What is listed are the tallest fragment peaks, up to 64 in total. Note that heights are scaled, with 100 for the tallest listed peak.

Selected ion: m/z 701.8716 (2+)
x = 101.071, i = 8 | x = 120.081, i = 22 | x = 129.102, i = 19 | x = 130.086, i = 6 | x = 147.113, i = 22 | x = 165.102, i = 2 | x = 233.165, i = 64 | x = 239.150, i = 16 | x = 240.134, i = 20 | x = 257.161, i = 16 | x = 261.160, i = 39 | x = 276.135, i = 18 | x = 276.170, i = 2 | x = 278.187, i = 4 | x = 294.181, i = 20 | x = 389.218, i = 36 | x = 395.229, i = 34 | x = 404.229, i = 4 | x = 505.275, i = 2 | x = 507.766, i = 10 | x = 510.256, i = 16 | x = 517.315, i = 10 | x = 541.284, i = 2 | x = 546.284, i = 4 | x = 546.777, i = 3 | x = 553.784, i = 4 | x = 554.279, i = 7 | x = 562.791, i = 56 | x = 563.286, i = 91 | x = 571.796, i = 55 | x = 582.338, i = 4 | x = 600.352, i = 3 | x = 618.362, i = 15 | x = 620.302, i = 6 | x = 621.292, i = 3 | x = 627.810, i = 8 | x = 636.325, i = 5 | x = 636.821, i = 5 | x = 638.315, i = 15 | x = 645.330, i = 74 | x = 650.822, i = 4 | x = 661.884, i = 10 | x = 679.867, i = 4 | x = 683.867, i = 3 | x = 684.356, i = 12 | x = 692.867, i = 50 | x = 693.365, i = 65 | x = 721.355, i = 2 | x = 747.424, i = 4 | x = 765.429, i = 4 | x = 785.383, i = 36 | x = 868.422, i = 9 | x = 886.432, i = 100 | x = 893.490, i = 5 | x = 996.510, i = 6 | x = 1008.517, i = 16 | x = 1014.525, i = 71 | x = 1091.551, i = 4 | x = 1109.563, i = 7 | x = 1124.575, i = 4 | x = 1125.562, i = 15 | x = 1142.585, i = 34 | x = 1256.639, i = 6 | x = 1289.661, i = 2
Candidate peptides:
#1 LFQKTFQDTFK: 99%
Modifications: none
Calculated monoisotopic mass: 1401.7293 Da
Precursor error: -0.4 ppm
Bonds covered: 10 of 10
Order not fixed by the main ion series: none
Matched peaks: imm Q = 101.071, imm F = 120.081, y1-H2O = 129.102, y1-NH3 = 130.086, y1 = 147.113, a2 = 233.165, internal-QK = 257.161, b2 = 261.160, internal-FQ = 276.135, y2-H2O = 276.170, y2 = 294.181, b3 = 389.218, y3 = 395.229, internal-FQK = 404.229, internal-FQKT = 505.275, y8²⁺ = 507.766, y4 = 510.256, b4 = 517.315, b9-H2O²⁺ = 546.284, b9-NH3²⁺ = 546.777, y9-H2O²⁺ = 562.791, y9-NH3²⁺ = 563.286, y9²⁺ = 571.796, b5-H2O = 600.352, b5 = 618.362, y5-H2O = 620.302, y5-NH3 = 621.292, y10-H2O²⁺ = 636.325, y10-NH3²⁺ = 636.821, y5 = 638.315, y10²⁺ = 645.330, precursor-H2O²⁺ = 692.867, precursor-NH3²⁺ = 693.365, b6-H2O = 747.424, b6 = 765.429, y6 = 785.383, y7-H2O = 868.422, y7 = 886.432, b7 = 893.490, y8-H2O = 996.510, b8 = 1008.517, y8 = 1014.525, b9-H2O = 1091.551, b9 = 1109.563, y9-H2O = 1124.575, y9-NH3 = 1125.562, y9 = 1142.585, b10 = 1256.639, y10 = 1289.661

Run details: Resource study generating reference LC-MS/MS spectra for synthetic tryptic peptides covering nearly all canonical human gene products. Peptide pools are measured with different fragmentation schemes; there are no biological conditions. Experimental condition: run type: standard. Note that fragmentation was by HCD. The peptides are synthetic standards.